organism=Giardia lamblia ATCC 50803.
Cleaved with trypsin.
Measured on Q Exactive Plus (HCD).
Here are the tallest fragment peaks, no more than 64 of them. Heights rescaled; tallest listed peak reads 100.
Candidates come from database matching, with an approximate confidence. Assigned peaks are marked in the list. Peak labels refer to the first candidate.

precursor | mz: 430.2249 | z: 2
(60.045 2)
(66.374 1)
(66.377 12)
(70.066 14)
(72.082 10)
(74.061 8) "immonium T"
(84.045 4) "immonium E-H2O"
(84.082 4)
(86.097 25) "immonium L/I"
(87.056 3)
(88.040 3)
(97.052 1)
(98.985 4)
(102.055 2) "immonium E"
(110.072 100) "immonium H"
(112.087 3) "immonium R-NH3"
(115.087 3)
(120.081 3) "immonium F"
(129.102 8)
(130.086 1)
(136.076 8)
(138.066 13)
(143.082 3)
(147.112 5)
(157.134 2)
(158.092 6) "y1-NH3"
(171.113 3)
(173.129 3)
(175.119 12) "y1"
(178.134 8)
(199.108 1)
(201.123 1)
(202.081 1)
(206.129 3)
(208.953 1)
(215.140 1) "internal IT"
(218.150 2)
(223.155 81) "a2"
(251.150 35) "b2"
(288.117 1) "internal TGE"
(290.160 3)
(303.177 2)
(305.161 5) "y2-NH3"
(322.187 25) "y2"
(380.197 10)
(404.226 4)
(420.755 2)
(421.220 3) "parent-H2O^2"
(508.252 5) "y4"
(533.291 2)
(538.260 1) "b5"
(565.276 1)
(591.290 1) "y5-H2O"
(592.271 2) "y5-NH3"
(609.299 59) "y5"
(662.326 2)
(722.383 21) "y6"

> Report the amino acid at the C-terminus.
Residue: arginine (R).

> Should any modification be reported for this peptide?
Nope.

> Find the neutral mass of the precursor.
858.435 Da [(m/z − 1.00728) × 2].

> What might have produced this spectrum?
HITGEFR
Probability: 98%